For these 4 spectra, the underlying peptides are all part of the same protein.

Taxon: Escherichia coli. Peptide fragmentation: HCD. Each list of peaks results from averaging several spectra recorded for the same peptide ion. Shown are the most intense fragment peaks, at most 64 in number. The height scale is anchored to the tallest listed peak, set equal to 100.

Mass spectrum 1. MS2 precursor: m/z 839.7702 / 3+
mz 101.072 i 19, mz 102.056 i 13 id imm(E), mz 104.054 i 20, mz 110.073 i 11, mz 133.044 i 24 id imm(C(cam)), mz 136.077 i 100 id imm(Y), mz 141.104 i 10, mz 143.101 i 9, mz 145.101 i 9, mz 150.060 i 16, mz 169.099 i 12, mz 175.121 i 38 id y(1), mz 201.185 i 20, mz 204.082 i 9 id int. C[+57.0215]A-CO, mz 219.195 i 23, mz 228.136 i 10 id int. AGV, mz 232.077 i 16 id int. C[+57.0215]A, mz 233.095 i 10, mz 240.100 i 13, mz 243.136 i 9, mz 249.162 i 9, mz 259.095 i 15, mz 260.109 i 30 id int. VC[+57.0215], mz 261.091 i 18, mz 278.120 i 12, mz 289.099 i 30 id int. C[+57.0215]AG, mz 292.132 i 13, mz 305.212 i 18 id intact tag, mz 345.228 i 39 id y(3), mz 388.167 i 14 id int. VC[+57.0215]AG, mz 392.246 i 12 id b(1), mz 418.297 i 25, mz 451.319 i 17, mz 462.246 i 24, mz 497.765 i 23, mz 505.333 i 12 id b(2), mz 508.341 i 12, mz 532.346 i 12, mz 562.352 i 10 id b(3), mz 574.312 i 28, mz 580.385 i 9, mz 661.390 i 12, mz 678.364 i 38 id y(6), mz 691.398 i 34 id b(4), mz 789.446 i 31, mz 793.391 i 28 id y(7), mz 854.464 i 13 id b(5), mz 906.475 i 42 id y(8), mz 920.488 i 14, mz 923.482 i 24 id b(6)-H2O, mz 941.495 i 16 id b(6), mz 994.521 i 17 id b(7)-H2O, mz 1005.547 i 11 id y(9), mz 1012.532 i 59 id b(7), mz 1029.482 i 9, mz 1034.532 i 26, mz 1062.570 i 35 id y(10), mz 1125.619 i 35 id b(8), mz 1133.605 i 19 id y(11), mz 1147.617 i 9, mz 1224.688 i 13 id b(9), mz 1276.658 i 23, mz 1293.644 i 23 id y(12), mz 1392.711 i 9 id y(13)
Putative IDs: {"[+304.2054]-SLGEYSALVC[+57.0215]AGVIDFADAVR": "99%"}

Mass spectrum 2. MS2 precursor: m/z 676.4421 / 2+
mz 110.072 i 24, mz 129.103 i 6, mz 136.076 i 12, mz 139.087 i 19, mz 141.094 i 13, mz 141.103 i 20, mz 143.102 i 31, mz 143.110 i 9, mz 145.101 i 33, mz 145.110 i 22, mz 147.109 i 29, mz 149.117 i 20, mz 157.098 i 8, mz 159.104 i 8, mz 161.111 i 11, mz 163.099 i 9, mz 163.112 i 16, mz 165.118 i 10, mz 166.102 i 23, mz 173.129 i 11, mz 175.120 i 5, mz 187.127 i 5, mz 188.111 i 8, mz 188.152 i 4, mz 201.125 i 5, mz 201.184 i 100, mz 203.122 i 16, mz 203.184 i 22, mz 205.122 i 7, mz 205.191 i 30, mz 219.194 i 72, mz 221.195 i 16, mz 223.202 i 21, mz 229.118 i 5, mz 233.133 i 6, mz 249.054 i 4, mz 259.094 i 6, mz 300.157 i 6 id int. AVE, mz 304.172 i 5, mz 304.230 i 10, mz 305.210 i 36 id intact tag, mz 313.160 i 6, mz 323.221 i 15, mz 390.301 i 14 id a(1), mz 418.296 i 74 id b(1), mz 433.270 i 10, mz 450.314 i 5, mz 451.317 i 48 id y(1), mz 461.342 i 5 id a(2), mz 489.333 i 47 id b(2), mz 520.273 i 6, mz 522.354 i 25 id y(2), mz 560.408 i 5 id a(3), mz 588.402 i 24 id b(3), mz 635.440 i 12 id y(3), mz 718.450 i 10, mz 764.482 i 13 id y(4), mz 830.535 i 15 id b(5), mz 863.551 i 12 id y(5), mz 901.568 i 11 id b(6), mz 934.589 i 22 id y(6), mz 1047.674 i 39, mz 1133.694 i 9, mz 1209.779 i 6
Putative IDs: {"[+304.2054]-LAVELAK[+304.2054]": "99%"}

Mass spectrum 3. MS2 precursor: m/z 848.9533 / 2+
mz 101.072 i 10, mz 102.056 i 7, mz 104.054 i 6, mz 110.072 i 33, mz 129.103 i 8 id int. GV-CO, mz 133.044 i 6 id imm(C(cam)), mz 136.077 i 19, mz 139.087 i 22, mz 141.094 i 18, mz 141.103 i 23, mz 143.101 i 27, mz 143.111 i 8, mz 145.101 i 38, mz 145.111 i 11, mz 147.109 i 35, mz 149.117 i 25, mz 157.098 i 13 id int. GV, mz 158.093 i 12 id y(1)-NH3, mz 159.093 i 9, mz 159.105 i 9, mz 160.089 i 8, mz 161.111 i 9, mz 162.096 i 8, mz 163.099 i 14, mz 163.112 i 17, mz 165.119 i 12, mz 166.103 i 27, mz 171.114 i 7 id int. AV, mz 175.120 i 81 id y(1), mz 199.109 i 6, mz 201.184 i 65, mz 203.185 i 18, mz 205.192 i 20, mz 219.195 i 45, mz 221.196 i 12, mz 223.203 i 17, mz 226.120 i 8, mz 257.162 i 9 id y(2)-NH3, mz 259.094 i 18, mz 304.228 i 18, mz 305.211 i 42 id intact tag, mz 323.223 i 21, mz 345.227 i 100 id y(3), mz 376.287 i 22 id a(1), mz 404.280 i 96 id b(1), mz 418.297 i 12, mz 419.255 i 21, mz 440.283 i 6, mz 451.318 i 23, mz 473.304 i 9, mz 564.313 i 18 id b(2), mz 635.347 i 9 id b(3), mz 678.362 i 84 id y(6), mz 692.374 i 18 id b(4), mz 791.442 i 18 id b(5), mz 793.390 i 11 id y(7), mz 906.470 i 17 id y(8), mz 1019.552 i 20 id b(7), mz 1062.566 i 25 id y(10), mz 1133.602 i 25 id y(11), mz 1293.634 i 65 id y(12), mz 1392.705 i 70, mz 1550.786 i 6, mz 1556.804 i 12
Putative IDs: {"[+304.2054]-VC[+57.0215]AGVIDFADAVR": "99%"}

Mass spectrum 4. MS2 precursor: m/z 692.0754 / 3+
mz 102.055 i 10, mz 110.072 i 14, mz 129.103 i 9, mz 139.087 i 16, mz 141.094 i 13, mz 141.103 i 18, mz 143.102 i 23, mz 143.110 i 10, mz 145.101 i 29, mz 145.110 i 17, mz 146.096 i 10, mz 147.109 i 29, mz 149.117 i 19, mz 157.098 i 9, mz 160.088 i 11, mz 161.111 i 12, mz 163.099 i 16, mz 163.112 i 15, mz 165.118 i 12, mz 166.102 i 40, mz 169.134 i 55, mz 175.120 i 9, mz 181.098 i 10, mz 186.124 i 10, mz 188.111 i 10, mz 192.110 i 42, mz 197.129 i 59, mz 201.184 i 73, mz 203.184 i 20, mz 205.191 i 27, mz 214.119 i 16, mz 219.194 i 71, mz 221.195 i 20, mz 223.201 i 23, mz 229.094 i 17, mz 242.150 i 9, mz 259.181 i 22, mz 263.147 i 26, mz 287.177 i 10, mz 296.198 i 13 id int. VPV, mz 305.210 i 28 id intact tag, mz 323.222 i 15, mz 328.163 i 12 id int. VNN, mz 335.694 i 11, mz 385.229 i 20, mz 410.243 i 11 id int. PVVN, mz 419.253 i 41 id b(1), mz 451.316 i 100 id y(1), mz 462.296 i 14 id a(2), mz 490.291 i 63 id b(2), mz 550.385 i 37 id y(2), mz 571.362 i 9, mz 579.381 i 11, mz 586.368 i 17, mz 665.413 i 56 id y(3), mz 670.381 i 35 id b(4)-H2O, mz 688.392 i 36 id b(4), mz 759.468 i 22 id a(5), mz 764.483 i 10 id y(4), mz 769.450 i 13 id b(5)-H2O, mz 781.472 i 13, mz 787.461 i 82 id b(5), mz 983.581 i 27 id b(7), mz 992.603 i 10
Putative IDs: {"[+304.2054]-NAPTVPVVNNVDVK[+304.2054]": "99%"}

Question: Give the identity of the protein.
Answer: Malonyl CoA-acyl carrier protein transacylase (fabD, P0AAI9).

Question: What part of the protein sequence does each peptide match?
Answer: SLGEYSALVCAGVIDFADAVR (92-112), VCAGVIDFADAVR (100-112), LAVELAK (212-218), NAPTVPVVNNVDVK (222-235).

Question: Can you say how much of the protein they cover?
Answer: Of the 309 residues in the protein, the peptides cover 42, or 14%.